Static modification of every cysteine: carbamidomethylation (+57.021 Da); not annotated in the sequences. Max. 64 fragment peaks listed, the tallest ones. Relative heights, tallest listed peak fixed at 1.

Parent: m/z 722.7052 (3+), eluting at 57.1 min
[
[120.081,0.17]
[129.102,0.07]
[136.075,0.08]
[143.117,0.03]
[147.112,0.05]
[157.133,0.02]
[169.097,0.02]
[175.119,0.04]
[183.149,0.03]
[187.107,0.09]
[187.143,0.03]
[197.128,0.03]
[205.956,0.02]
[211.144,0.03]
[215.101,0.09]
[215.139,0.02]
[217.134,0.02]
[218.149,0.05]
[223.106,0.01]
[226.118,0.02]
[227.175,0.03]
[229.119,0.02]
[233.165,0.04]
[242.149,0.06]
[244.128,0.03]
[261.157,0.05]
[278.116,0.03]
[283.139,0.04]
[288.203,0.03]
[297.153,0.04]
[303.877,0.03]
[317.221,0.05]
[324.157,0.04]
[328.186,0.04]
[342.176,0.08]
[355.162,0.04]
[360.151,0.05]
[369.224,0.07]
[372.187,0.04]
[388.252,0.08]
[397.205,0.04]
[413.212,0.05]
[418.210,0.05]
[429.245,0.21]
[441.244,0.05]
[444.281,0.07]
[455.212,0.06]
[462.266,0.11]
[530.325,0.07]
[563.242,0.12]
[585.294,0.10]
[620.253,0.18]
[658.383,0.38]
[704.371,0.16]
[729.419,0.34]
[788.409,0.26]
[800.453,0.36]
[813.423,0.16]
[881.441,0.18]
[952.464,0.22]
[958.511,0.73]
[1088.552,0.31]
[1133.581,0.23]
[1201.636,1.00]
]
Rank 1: DVISAATSAYSAASAAAGAAAAVAK (very likely)
Formula: C92H152N26O34
Monoisotopic mass: 2165.0964 Da
Bonds covered: 11 of 24
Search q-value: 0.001
Source protein: Endonuclease (PPAR00522_LOCUS13014, A0A7S0V101)
Position in protein: 270-294
Peak annotations: 147.11 is y1+, 218.15 is y2+, 317.22 is y3+, 388.25 is y4+, 530.33 is y6+, 658.38 is y8+, 729.42 is y9+, 800.45 is y10+, 958.51 is y12+, 215.10 is b2+, 328.19 is b3+, 129.10 is y1-H2O+, 397.21 is b4-H2O+, 187.11 is a2+, 226.12 is int(AAT-H2O), 242.15 is int(AAV), 244.13 is int(AAT), 136.08 is imm. Y

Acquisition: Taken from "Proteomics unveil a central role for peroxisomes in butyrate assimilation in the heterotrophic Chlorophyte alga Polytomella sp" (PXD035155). The sample is from Polytomella sp. SAG 198.80. Sample conditions: strain: SAG 198.80; material: cells; medium: HBP medium with butyrate (1 gC/L); time: exponential growth phase. The sample was digested using trypsin. Mass spectrometer: Q Exactive HF.